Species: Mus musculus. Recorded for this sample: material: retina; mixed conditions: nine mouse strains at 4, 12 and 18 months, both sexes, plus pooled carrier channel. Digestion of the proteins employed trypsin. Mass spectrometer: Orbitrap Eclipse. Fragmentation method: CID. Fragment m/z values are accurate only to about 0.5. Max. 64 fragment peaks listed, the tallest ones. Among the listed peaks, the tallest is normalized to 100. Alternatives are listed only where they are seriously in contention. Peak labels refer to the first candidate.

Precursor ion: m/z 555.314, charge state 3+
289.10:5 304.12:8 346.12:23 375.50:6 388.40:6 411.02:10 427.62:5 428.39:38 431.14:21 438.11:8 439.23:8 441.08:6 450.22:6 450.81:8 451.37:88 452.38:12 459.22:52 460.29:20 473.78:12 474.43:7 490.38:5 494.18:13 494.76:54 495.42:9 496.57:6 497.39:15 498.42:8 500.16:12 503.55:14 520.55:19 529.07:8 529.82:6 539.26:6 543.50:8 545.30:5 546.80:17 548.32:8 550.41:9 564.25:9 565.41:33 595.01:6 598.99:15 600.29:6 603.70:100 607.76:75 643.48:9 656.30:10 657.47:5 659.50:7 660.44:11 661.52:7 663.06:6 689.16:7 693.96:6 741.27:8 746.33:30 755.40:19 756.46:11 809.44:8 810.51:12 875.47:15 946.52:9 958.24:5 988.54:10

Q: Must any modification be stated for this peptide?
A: Yep: acetylation on the N-terminus and a TMTpro tag on K13.

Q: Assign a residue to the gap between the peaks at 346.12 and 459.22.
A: The spacing comes out at 113.10. That corresponds to leucine or isoleucine (L/I), residue mass 113.08.

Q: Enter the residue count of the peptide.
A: The peptide has 13 residues.

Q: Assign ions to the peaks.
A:
- 451.37: y1 +K[+304.2071]
- 550.41: y2 +V
- 503.55: y7 2+
- 603.70: y9 2+ +VT
- 746.33: y12 2+ +DGI
- 289.10: b2 +[+42.0106]-MD
- 346.12: b3 +G
- 459.22: b4 +I
- 659.50: b6 +VT
- 520.55: b10-H2O 2+
- 607.76: b12 2+ or y3
- 452.38: y1 isotope
- 460.29: b4 isotope

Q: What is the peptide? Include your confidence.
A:
1. [+42.0106]-MDGIVTEVAVGVK[+304.2071] 99%